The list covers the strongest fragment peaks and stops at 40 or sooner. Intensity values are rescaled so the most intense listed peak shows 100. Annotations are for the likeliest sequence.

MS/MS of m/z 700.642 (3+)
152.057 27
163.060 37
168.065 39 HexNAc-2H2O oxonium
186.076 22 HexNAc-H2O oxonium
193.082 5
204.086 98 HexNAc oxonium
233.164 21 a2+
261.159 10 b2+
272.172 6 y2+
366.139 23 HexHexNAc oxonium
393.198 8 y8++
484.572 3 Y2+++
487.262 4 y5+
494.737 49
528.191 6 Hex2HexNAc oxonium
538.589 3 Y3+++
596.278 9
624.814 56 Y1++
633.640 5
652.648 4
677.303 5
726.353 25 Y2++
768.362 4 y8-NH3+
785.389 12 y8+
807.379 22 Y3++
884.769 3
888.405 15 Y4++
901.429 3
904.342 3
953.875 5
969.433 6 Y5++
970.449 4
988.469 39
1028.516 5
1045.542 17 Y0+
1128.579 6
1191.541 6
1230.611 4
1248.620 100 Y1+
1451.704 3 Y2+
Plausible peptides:
1. FLPSN(HexNAc2Hex4)GSAPR [0.90]
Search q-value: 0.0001

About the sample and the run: Proteolytic enzyme: trypsin. Fragmentation mode: HCD.